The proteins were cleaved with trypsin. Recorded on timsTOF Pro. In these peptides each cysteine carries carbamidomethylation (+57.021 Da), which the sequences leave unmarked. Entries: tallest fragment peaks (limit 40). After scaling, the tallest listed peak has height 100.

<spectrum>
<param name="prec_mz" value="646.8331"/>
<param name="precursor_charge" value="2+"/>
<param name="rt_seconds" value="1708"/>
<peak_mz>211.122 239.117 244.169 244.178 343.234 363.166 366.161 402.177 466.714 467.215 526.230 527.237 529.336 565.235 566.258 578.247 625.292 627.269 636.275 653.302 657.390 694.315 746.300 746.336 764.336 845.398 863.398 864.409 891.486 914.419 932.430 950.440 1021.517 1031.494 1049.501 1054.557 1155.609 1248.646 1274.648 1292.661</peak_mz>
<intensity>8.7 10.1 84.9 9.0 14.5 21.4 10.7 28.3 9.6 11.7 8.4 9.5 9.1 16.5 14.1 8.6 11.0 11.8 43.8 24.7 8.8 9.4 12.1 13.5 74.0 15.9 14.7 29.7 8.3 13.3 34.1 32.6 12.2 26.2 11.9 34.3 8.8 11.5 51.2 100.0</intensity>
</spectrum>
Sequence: HTYYAQVSVPK
Assignment confidence: 99%
Modifications: none | Molecular formula: C60H89N15O17 | Monoisotopic mass: 1291.6561 Da | Intensity explained: 73%
Labelled peaks: 244.17 -> y2; 343.23 -> y3; 529.34 -> y5; 657.39 -> y6; 891.49 -> y8; 1054.56 -> y9; 1155.61 -> y10; 239.12 -> b2; 402.18 -> b3; 565.24 -> b4; 636.28 -> b5; 764.34 -> b6; 863.40 -> b7; 950.44 -> b8; 1049.50 -> b9; 746.34 -> b6-H2O; 845.40 -> b7-H2O; 932.43 -> b8-H2O; 466.71 -> b8-H2O(2+); 467.22 -> b8-NH3(2+); 1031.49 -> b9-H2O; 211.12 -> a2; 1292.66 -> p; 363.17 -> internal YAQ; 526.23 -> internal YYAQ